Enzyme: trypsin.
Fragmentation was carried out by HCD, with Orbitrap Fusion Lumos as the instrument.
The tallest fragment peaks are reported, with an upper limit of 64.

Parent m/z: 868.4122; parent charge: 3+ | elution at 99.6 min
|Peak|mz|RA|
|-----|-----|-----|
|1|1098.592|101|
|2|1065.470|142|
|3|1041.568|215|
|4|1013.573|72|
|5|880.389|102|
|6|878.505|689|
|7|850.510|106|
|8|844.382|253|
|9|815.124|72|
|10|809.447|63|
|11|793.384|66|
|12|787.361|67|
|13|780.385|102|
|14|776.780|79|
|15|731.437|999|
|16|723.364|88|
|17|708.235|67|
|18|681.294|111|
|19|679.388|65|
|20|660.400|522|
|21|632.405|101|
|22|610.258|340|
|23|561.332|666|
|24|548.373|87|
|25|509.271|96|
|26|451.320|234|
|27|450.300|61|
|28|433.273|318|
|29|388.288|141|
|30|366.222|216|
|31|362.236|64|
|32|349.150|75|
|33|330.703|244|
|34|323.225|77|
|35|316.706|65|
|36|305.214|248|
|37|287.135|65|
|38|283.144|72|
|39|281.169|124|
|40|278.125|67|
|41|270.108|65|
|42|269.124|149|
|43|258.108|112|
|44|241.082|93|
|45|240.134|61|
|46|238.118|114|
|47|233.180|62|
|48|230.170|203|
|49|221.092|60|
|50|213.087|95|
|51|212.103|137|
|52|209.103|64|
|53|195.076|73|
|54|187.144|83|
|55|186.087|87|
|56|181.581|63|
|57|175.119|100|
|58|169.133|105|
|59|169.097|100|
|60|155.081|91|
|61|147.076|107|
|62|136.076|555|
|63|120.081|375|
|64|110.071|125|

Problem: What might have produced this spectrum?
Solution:
* (+304.21)-QQVAFYGQTLGQAQAHS(+79.97)QEQ (99%)

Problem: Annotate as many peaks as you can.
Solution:
110.07 imm H
120.08 imm F
136.08 imm Y
147.08 y1+
186.09 internal GQ
209.10 internal AH
221.09 internal YG
258.11 y2-H2O+
269.12 internal GQT-H2O
287.14 internal GQT
305.21 cleaved tag
349.15 internal YGQ
433.27 b1+
561.33 b2+
610.26 y5-H3PO4+
632.41 a3+
660.40 b3+
681.29 y6-H3PO4+
708.24 y5+
731.44 b4+
850.51 a5+
878.51 b5+
880.39 y8-H3PO4+
1013.57 a6+
1041.57 b6+
1065.47 y10-H3PO4+
1098.59 b7+